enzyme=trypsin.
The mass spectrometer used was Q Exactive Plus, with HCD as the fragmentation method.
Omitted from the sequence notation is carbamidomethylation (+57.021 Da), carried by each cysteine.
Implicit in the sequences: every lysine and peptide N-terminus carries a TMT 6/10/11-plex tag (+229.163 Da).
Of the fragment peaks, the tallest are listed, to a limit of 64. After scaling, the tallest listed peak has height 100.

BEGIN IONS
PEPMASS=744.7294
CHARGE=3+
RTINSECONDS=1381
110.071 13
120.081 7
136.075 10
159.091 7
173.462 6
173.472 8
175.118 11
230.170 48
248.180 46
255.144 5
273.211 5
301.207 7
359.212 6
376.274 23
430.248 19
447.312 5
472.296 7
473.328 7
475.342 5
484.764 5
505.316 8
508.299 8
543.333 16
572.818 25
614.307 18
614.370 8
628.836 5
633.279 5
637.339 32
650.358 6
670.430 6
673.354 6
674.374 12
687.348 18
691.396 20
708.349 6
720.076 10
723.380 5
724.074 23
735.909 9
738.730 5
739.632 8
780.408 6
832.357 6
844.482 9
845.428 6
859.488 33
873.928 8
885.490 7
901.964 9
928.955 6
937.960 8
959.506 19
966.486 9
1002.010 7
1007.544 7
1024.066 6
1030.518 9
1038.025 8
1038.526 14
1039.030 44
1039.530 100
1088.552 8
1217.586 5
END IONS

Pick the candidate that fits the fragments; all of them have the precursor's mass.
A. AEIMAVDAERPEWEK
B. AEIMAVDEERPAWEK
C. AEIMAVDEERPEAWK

AEIMAVDEERPAWEK, option B. b and y ions matched: 14 for A, 20 for B and 18 for C.

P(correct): 0.99
Peak annotations:
- 159.091: immonium W
- 230.170: tag ion
- 273.211: a1+
- 301.207: b1+
- 376.274: y1+
- 430.248: b2+
- 505.316: y2+
- 508.299: y6++
- 543.333: b3+
- 572.818: y7++
- 637.339: y8++
- 674.374: b4+
- 687.348: b10++
- 691.396: y3+
- 738.730: parent-H2O+++
- 844.482: b6+
- 845.428: y12++
- 859.488: y5+
- 901.964: y13++
- 928.955: b14++
- 959.506: b7+
- 966.486: y14++
- 1088.552: b8+
- 1217.586: b9+